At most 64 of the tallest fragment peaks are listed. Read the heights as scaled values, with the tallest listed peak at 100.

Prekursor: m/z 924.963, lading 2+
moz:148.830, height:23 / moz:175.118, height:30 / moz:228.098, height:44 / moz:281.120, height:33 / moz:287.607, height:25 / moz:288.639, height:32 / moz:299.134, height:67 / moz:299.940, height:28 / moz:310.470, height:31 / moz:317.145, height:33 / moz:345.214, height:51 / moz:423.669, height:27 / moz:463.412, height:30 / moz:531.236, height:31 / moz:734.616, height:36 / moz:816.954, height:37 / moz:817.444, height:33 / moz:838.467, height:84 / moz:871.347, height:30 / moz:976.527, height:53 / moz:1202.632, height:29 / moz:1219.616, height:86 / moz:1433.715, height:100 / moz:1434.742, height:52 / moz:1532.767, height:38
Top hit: ASSAVDVNESVTSEKPTK - high, 90%
Elemental formula: C76H129N21O32 | Intensity explained: 47% | Bonds covered: 6 of 17 | Neutral mass: 1847.911 Da | Termini: one end was not made by the enzyme | Order taken from the database: A1-A4, N8-E9, S10-K15, P16-K18
Peak labels: b3-H2O (228.098) | b4-H2O (299.134) | b4 (317.145) | y3 (345.214) | b6 (531.236) | y9 (976.527) | y11 (1219.616) | y13 (1433.715) | y14 (1532.767)

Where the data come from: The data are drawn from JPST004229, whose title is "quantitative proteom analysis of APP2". Taxon: Arabidopsis thaliana. Enzyme used for proteolysis: trypsin. Spectra from Orbitrap Exploris 480, fragmentation method HCD.